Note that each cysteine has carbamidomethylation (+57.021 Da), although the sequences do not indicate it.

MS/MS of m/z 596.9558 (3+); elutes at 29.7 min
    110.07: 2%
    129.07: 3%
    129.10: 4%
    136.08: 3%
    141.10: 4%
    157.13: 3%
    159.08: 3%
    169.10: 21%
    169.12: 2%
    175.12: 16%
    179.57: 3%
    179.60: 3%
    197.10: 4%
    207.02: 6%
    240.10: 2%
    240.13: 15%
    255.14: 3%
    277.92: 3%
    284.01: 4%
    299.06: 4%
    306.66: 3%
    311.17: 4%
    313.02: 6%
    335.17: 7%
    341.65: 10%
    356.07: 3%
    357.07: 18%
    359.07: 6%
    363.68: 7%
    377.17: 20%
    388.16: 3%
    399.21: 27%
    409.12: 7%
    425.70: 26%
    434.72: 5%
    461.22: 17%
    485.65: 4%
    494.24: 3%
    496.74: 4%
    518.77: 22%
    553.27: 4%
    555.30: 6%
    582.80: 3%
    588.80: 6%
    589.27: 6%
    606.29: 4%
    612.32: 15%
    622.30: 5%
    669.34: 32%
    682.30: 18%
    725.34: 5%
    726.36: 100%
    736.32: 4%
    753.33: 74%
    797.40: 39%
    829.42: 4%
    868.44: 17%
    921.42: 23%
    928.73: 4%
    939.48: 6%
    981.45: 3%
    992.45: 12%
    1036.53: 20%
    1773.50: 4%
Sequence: MPGGGPQGAPAAAGGGGVSHR (99%)
Formula: C73H117N27O24S
Calculated monoisotopic mass: 1787.8485 Da
Cleavages seen: 13 of 20
Protein match: Disrupted in schizophrenia 1 protein (DISC1, Q9NRI5)
Order not shown by the fragments: P2-Q7, G17-V18, S19-H20
Annotation: 175.12 (y1) | 399.21 (y3) | 555.30 (y5) | 612.32 (y6) | 306.66 (y6++) | 669.34 (y7) | 335.17 (y7++) | 726.36 (y8) | 363.68 (y8++) | 797.40 (y9) | 868.44 (y10) | 434.72 (y10++) | 939.48 (y11) | 1036.53 (y12) | 518.77 (y12++) | 582.80 (y14++) | 829.42 (y20++) | 682.30 (b8) | 753.33 (b9) | 921.42 (b11) | 992.45 (b12) | 736.32 (b9-NH3) | 725.34 (a9) | 129.07 (internal GA) | 141.10 (internal AP-CO) | 169.10 (internal AP) | 240.13 (internal APA) | 311.17 (internal APAA) | 494.24 (internal PGGGPQ) | 110.07 (H immonium)

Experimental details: The sample under study is from Homo sapiens. Cleavage enzyme: trypsin. The fragments were produced by HCD.